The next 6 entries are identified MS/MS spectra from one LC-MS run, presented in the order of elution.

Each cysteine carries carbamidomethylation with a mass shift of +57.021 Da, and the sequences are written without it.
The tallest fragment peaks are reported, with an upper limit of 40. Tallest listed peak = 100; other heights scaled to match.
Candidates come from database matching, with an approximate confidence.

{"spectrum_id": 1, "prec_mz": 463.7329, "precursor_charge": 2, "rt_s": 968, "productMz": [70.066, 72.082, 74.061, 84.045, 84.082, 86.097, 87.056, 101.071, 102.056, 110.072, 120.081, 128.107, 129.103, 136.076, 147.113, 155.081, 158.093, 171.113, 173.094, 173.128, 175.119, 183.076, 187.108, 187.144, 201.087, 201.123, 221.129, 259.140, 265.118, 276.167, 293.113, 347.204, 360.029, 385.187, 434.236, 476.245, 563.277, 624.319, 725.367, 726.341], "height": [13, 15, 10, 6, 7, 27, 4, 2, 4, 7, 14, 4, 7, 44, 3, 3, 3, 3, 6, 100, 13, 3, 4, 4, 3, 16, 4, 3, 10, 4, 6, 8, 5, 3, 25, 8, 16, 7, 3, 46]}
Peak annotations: 175.119 y1 +R | 276.167 y2 +T | 347.204 y3 +A | 434.236 y4 +S | 563.277 y5 +E | 726.341 y6 +Y | 201.123 b2 +SI | 158.093 y1-NH3 | 259.140 y2-NH3 | 173.128 a2 | 155.081 internal AT-H2O | 173.094 internal AT | 265.118 internal YE-CO | 293.113 internal YE | 74.061 imm. T | 84.045 imm. E-H2O | 86.097 imm. L/I | 102.056 imm. E | 136.076 imm. Y
Call: SIYESATR
Match probability: 99%
Alternative assignments: nothing close
Modifications: none
Share of listed intensity explained: 74%
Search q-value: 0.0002

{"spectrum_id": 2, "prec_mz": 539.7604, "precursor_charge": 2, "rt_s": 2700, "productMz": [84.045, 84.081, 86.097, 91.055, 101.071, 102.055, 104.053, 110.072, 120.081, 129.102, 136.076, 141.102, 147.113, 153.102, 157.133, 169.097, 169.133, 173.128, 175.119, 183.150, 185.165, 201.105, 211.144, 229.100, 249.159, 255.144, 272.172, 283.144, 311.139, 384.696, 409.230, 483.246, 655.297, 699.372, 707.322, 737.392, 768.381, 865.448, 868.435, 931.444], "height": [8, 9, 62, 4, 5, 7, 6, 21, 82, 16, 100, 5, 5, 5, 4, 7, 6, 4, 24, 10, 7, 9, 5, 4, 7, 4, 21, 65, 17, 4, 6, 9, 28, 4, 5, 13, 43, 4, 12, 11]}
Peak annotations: 175.119 y1 +R | 272.172 y2 +P | 409.230 y3 +H | 655.297 y5 +DM | 768.381 y6 +L | 384.696 y6++ | 931.444 y7 +Y | 311.139 b2 +FY | 255.144 y2-NH3 | 283.144 a2 | 86.097 imm. L/I | 104.053 imm. M | 110.072 imm. H | 120.081 imm. F | 136.076 imm. Y
Call: FYLDMHPR
Match probability: 99%
Alternative assignments: nothing close
Modifications: none
Share of listed intensity explained: 74%
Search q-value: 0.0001

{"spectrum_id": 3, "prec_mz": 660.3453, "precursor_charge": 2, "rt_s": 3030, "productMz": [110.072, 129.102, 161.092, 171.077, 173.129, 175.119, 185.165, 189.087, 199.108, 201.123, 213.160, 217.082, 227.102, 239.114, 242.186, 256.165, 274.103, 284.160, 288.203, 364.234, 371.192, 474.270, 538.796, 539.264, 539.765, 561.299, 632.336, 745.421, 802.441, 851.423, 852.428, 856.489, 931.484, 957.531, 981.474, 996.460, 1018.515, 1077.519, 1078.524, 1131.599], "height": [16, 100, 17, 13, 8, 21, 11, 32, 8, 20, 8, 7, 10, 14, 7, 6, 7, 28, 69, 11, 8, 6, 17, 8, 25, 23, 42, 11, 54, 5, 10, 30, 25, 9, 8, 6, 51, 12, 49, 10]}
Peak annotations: 175.119 y1 +R | 288.203 y2 +L | 474.270 y4 +AD | 561.299 y5 +S | 632.336 y6 +A | 745.421 y7 +L | 802.441 y8 +G | 931.484 y9 +E | 1018.515 y10 +S | 1131.599 y11 +L | 189.087 b2 +TS | 171.077 b2-H2O | 284.160 b3-H2O | 371.192 b4-H2O | 161.092 a2 | 173.129 internal SL-CO | 201.123 internal SL | 217.082 internal SE | 274.103 internal SEG
Call: TSLSEGLASADLR
Match probability: 99%
Alternative assignments: nothing close
Modifications: none
Share of listed intensity explained: 55%
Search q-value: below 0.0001

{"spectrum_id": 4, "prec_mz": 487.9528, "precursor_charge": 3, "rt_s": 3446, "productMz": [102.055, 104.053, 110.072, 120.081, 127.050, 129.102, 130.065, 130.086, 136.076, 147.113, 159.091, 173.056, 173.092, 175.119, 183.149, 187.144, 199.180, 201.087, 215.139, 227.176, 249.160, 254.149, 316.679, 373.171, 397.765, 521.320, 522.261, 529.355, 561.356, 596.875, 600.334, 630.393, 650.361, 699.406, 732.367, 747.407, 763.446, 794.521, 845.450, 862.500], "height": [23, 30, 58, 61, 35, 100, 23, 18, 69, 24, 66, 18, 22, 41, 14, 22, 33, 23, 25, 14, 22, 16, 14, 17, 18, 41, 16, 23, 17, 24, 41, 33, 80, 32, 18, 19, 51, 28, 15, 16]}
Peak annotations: 147.113 y1 +K | 521.320 y4 +AFR | 650.361 y5 +E | 763.446 y6 +I | 600.334 b6 | 699.406 b7 +V | 129.102 y1-H2O | 130.086 y1-NH3 | 316.679 y5-H2O++ | 373.171 internal TAEA | 102.055 imm. E | 120.081 imm. F
Call: KVTAEAVIEAFRK
Match probability: 90%
Alternative assignments: nothing close
Modifications: none
Share of listed intensity explained: 40%
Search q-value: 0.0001

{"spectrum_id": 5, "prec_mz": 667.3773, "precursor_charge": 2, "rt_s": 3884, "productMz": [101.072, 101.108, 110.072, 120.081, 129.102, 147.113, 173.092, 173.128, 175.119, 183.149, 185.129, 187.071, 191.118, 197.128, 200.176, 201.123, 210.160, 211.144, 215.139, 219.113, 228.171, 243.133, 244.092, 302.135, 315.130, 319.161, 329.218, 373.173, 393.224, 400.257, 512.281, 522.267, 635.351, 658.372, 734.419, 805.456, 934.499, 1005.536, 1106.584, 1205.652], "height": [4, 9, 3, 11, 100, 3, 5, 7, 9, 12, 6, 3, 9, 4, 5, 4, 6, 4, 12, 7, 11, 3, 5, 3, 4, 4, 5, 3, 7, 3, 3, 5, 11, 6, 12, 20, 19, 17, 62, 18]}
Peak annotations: 175.119 y1 +R | 393.224 y3 +AF | 522.267 y4 +E | 635.351 y5 +I | 734.419 y6 +V | 805.456 y7 +A | 934.499 y8 +E | 1005.536 y9 +A | 1106.584 y10 +T | 1205.652 y11 +V | 228.171 b2 +KV | 329.218 b3 +T | 400.257 b4 +A | 210.160 b2-H2O | 211.144 b2-NH3 | 101.108 a1 | 200.176 a2 | 658.372 parent-H2O++ | 173.092 internal TA | 173.128 internal VT-CO | 191.118 internal AF-CO | 201.123 internal VT | 215.139 internal IE-CO | 219.113 internal AF | 243.133 internal IE | 302.135 internal TAE | 373.173 internal TAEA | 120.081 imm. F
Call: KVTAEAVIEAFR
Match probability: 99%
Alternative assignments: nothing close
Modifications: none
Share of listed intensity explained: 66%
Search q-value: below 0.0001

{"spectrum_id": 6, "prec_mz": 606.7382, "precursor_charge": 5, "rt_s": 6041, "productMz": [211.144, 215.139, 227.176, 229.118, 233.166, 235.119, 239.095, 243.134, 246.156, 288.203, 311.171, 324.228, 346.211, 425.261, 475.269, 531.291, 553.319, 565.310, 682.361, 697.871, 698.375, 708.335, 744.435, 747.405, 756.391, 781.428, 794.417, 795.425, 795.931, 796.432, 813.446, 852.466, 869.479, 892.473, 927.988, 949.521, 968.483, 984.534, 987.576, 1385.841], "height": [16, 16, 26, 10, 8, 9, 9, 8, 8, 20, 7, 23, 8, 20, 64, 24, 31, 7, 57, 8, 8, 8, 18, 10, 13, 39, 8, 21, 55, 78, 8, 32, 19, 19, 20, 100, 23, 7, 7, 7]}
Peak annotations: 288.203 y2 +LR | 425.261 y3 +H | 553.319 y4 +Q | 682.361 y5 +E | 781.428 y6 +V | 852.466 y7 +A | 949.521 y8 +P | 475.269 y8++ | 1385.841 y12 | 708.335 b7 | 968.483 b9 +LF | 927.988 b17++ | 984.534 b18++ +L | 211.144 internal PI | 215.139 internal IE-CO | 227.176 internal IL | 229.118 internal DL | 235.119 internal PH | 243.134 internal IE | 324.228 internal PIL
Call: LAVDGHDLFIELSPHPILLPAVEQHLR
Match probability: 90%
Alternative assignments: nothing close
Modifications: none
Share of listed intensity explained: 61%
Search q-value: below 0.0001

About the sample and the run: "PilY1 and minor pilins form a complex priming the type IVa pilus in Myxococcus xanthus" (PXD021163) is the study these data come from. The sample analysed here came from Myxococcus xanthus DK 1622. Sample details: strain: DK1622 derivative. Enzyme: trypsin. The measurements were made on Q Exactive.